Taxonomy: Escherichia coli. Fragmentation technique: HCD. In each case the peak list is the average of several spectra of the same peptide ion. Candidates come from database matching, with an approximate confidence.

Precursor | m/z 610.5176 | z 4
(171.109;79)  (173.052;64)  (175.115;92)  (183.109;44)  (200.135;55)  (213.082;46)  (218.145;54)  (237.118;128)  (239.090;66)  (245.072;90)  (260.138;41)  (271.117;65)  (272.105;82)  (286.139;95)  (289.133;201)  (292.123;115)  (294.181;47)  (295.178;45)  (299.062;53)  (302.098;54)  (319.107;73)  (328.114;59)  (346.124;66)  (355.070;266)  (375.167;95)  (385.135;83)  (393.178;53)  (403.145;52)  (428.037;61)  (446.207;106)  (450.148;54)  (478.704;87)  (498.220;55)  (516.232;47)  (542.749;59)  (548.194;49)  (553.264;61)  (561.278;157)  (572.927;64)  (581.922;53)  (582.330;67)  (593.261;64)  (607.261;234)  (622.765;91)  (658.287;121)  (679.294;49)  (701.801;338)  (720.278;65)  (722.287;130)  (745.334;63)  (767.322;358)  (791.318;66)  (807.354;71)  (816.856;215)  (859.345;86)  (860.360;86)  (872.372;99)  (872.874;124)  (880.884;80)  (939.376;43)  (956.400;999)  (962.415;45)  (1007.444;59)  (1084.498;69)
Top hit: LGDETYQVMSAC[Carbamidomethyl]KPHDC[Carbamidomethyl]GSQR [confident, 99%]
Mods: carbamidomethylation on C12 and carbamidomethylation on C17; Formula: C98H155N31O36S3; Calculated mass: 2438.0413 Da; Explained intensity: 66%; Organism: Escherichia coli; Order taken from the database: L1-D3, E4-T5, C17-R21
Marked peaks:
* 173.05 = internal-GD
* 286.14 = b3
* 289.13 = internal-C[Carbamidomethyl]K
* 302.10 = internal-GDE
* 319.11 = internal-SAC[Carbamidomethyl]
* 328.11 = internal-DET-H2O
* 346.12 = internal-DET
* 375.17 = internal-TYQ-H2O
* 393.18 = internal-TYQ
* 403.15 = internal-GDET
* 446.21 = internal-QVMS
* 450.15 = internal-MSAC[Carbamidomethyl]
* 478.70 = y8²⁺
* 498.22 = b5-H2O
* 516.23 = b5
* 542.75 = y9²⁺
* 607.26 = y5
* 622.77 = y10²⁺
* 658.29 = y11²⁺
* 679.29 = b6
* 701.80 = y12²⁺
* 722.29 = y6
* 767.32 = y13²⁺
* 807.35 = b7
* 816.86 = y14²⁺
* 859.35 = y7
* 860.36 = y7 isotope
* 872.37 = y15-NH3²⁺
* 872.87 = y15-NH3²⁺ isotope
* 880.88 = y15²⁺
* 939.38 = y8-NH3
* 956.40 = y8
* 962.42 = y16²⁺
* 1084.50 = y9